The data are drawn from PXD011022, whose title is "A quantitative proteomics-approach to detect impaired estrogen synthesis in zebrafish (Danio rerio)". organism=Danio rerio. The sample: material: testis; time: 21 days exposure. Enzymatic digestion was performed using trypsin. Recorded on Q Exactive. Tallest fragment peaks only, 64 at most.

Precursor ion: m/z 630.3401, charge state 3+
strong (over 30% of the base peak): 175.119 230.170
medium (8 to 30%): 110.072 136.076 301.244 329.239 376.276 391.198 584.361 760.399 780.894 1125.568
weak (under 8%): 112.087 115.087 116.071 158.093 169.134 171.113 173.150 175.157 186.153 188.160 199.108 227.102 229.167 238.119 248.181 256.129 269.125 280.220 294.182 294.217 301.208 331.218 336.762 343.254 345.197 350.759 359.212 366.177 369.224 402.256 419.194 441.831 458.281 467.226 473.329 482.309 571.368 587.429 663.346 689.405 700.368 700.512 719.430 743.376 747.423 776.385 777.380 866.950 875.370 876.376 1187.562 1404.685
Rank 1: (+229.16)-VPTGYPERPPVYER (0.99)
Chemical formula: C84[13C]4H134N21[15N]O24; Theoretical neutral mass: 1888.0046 Da; Precursor mass error: -3.2 ppm; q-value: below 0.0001; Source protein: RNA binding motif protein 4.2 (rbm4.2, Q803F7); Protein's organism: Danio rerio; Measured neutral mass: 1887.998 Da; Order taken from the database: P2-G4, P6-R8, P10-V11, Y12-E13
Assignments: 112.087 [imm R-NH3] | 136.076 [imm Y] | 158.093 [y1-NH3] | 175.119 [y1] | 230.170 [intact tag] | 238.119 [int(PTG-H2O)] | 256.129 [int(PTG)] | 294.182 [int(PPV)] | 301.244 [a1] | 329.239 [b1] | 419.194 [int(PTGY)] | 467.226 [y3] | 584.361 [b4] | 663.346 [y5] | 719.430 [a5] | 743.376 [y6-NH3] | 747.423 [b5] | 760.399 [y6] | 780.894 [y13^2] | 1125.568 [y9-NH3]